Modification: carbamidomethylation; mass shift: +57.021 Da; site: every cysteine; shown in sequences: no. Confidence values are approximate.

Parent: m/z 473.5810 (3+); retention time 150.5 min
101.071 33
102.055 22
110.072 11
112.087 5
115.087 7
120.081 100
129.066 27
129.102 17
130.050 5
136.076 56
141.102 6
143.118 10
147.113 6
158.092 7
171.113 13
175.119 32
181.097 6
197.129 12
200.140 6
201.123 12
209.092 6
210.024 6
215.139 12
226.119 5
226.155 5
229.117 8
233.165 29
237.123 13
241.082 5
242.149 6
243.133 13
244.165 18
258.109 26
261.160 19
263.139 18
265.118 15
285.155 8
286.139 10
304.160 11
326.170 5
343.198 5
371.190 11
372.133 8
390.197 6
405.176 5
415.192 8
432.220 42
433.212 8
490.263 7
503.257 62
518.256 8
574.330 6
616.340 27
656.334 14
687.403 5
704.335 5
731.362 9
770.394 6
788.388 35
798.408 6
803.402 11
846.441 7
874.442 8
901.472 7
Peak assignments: 120.081 is F immonium; 503.257 is y_4; 432.220 is y_3; 788.388 is y_7; 101.071 is a_2; 175.119 is y_1; 233.165 is IF-CO internal; 129.066 is b_2; 616.340 is y_5; 258.109 is b_3; 102.055 is E immonium; 261.160 is IF internal; 171.113 is IG internal; 243.133 is EI internal; 215.139 is EI-CO internal; 201.123 is DL-CO internal; 304.160 is y_2; 371.190 is b_4; 143.118 is IG-CO internal; 286.139 is IGD internal; 731.362 is y_6; 518.256 is b_5; 229.117 is DL internal; 415.192 is y_3-NH3; 901.472 is y_8; 158.092 is y_1-NH3; 490.263 is a_5; 343.198 is a_4; 112.087 is R-NH3 immonium
Candidate sequences:
1) GAEIFIGDLAQER	99%
Theoretical neutral mass: 1417.7201 Da
Bond coverage: 11 of 12
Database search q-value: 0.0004
Precursor neutral mass: 1417.721 Da
Order not shown by the fragments: G1-A2

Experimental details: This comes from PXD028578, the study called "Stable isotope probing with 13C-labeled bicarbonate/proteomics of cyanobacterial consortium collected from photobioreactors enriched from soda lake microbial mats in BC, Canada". The biological material was derived from Phormidium sp. OSCR. Sample details: material: cell pellet; treatment: 13C-bicarbonate (2% 13C); setting: stirred photobioreactor, 16:8 h light:dark. Digestion was done with trypsin. Precursors were fragmented using HCD; instrument: Q Exactive.